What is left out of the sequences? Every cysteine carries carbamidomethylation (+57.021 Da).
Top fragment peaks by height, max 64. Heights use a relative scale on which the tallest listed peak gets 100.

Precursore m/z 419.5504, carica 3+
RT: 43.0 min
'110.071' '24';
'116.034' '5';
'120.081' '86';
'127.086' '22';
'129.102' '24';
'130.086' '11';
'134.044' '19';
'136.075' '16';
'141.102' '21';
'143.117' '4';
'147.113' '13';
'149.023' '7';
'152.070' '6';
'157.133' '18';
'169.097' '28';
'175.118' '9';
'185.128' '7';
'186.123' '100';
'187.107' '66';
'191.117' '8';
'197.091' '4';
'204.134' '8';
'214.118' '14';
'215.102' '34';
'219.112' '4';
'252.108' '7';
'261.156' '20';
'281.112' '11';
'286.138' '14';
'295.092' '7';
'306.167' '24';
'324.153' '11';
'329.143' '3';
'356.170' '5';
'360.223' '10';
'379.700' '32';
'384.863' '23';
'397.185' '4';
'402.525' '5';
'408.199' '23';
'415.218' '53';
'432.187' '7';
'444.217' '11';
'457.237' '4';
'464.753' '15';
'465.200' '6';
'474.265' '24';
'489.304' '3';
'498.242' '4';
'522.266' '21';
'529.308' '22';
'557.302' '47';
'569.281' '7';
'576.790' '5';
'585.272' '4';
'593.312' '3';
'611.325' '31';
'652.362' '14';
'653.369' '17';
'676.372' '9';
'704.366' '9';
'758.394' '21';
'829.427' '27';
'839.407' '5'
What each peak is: 147.113 [y1]; 204.134 [y2]; 261.156 [y3]; 360.223 [y4]; 474.265 [y5]; 611.325 [y6]; 306.167 [y6^2]; 758.394 [y7]; 379.700 [y7^2]; 829.427 [y8]; 415.218 [y8^2]; 464.753 [y9^2]; 522.266 [y10^2]; 214.118 [b2]; 329.143 [b3]; 129.102 [y1-H2O]; 130.086 [y1-NH3]; 187.107 [y2-NH3]; 457.237 [y5-NH3]; 197.091 [b2-NH3]; 186.123 [a2]; 191.117 [int AF-CO]; 215.102 [int VD]; 219.112 [int AF]; 252.108 [int HN]; 286.138 [int DVA]; 356.170 [int AFH]; 408.199 [int HNVG]; 498.242 [int FHNV]; 110.071 [imm. H]; 120.081 [imm. F]
Proposed peptide: NVDVAFHNVGGK
Certainty: 0.99
Lower-ranked matches: none close
Modified residues: none | Precursor mass error: -1.2 ppm | Cleavages seen: 10 of 11 | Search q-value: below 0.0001 | Order taken from the database: N1-V2

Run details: Sampled organism(s): Marchantia polymorpha. Recorded for this sample: run type: fraction series; material: thallus with rhizoids; pooled conditions: Tak-1, Tak-2, Mpfer-1, Mpmri-1; extract: strong cation exchange fractionation; fraction: SCX fraction 8. Cleaved with trypsin. Recorded with HCD fragmentation (instrument: Q Exactive Plus).